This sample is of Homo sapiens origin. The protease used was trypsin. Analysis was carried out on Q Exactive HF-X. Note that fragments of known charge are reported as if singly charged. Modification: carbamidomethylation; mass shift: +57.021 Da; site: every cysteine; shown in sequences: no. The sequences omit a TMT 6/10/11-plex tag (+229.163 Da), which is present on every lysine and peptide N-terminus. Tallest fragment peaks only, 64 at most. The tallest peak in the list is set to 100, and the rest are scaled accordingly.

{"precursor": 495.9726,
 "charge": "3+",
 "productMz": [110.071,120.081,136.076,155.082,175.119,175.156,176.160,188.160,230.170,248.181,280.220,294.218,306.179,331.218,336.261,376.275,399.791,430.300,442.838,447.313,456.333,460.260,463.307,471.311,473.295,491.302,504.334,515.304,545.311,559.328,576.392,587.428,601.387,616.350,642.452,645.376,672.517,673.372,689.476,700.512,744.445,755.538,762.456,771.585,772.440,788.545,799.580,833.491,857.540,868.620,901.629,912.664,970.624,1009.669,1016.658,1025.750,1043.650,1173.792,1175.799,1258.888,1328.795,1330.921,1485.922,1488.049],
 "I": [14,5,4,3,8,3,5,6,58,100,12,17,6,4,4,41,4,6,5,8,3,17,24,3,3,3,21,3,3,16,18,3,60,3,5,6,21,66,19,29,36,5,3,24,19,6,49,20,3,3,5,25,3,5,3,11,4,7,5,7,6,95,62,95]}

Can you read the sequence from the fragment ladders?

At charge 3+, a precursor m/z of 495.9726 gives a neutral mass of 1484.896 Da.

y series, C-terminal end first, starting from the mass of water plus a proton (19.018):
y1 376.275: +357.257 = K(+229.16)
y2 447.313: +71.038 = A
y3 504.334: +57.021 = G
y4 601.387: +97.053 = P
MH+ - last y ion: 884.52 = an unresolved gap

b fragments, read from the N-terminus, starting with one proton (1.007):
b1 331.218: +330.211 = T with the terminal +229.16
b2 460.260: +129.042 = E
b3 559.328: +99.068 = V
b4 673.372: +114.044 = N
b5 772.440: +99.068 = V

Between the cleavages of b 772.440 and y 601.387, by the precursor mass: 113.08 = L/I

The peptide that matches is TEVNVLPGAK, with a calculated mass of 1484.897 Da. The ladders do not distinguish L from I.

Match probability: 0.99
Peaks accounted for:
230.170 cleaved tag
331.218 b1
376.275 y1
447.313 y2
460.260 b2
504.334 y3
559.328 b3
601.387 y4
645.376 a4
673.372 b4
744.445 a5
772.440 b5